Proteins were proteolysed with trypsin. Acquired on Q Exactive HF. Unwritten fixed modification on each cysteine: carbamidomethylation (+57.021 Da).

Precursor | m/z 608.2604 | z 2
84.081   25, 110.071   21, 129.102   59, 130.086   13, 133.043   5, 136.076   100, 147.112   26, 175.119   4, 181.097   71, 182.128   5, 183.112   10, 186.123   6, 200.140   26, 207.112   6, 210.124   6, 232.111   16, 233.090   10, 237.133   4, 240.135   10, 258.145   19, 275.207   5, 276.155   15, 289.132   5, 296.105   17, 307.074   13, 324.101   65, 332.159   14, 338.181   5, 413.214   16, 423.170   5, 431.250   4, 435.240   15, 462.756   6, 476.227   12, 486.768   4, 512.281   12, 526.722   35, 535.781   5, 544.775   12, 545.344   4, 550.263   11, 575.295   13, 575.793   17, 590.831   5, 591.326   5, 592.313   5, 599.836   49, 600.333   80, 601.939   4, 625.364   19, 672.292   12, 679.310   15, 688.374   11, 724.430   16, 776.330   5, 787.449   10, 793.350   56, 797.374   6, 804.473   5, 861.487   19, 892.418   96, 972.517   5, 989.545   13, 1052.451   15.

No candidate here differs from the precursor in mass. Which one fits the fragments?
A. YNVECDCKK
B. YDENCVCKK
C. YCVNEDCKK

(C)

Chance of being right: 99%
Ion assignments: 136.076 imm. Y; 892.418 y7; 324.101 b2; 129.102 y1-H2O; 793.350 y6; 526.722 y8 2+; 147.112 y1; 84.081 imm. K-NH3; 296.105 a2; 1052.451 y8; 679.310 y5; 435.240 y3; 130.086 y1-NH3; 550.263 y4; 423.170 b3; 275.207 y2; 776.330 y6-NH3; 133.043 imm. C(cam)
Further peaks fit a co-eluting peptide: QVQHVIVHEK [z=2] - 276.155 y2; 413.214 y3; 512.281 y4; 625.364 y5; 724.430 y6; 804.473 b7; 989.545 y8